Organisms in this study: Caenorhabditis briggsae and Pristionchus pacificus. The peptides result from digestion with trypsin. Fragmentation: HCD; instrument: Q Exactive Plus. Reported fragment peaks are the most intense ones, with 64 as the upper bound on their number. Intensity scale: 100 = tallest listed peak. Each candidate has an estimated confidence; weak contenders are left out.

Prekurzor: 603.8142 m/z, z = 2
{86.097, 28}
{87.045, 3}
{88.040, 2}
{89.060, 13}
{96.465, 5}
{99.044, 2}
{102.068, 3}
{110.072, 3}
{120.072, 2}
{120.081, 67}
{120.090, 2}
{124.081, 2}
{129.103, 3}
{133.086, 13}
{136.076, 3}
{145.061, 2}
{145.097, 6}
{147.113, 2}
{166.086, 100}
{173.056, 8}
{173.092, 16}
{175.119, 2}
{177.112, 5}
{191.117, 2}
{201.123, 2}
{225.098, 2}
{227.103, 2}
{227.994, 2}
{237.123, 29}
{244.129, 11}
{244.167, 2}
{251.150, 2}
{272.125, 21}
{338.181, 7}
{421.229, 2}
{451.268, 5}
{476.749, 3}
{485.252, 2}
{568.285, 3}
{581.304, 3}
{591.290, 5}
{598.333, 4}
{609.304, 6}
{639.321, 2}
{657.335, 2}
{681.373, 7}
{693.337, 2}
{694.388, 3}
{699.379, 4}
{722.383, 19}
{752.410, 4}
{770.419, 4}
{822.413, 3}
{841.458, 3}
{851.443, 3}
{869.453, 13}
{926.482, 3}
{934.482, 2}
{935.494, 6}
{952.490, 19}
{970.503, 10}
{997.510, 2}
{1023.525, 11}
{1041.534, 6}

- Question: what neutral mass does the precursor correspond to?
  The m/z less the proton mass (1.00728), all multiplied by 2, is 1205.614 Da.

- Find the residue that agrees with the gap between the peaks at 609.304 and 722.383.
  gap=113.079; residue=leucine or isoleucine (L/I); residue mass=113.084

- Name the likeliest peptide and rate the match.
  DGVLSHLFTAF, probability 99%

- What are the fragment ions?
  immonium L/I (86.097), a_1 (88.040), immonium H (110.072), immonium F (120.081), a_2 (145.061), int. TA-CO (145.097), y_1 (166.086), b_2 (173.056), int. TA (173.092), int. LS (201.123), int. SH (225.098), y_2 (237.123), a_3 (244.129), int. HL (251.150), b_3 (272.125), int. LSH (338.181), int. LSHL (451.268), b_9-H2O++ (476.749), int. SHLF (485.252), a_6 (581.304), b_6-H2O (591.290), b_6 (609.304), a_7 (694.388), b_7 (722.383), y_7 (822.413), a_8 (841.458), b_8-H2O (851.443), b_8 (869.453), y_8 (935.494), b_9-H2O (952.490), b_9 (970.503), b_10-H2O (1023.525), b_10 (1041.534)

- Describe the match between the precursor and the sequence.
  The calculated value is m/z 603.8113, and the resulting error is +4.8 ppm.